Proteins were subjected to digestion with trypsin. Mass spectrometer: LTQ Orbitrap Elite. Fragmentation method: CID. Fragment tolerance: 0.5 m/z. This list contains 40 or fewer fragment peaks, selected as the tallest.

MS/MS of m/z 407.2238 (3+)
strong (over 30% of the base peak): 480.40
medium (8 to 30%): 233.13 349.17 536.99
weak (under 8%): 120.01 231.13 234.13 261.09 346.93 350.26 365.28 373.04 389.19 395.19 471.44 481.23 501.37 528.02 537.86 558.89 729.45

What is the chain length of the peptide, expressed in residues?
It has 10 residues.

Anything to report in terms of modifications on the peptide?
The answer is no.

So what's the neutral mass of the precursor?
Neutral mass: 1218.650 Da; formula: (m/z − 1.00728) × 3.

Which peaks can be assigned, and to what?
233.13 a2, 261.09 b2, 480.40 y8++, 536.99 y9++, 729.45 y6

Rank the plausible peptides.
FITEIDKPEK
How sure: 99%
Competing matches: nothing close

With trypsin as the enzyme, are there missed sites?
None were missed.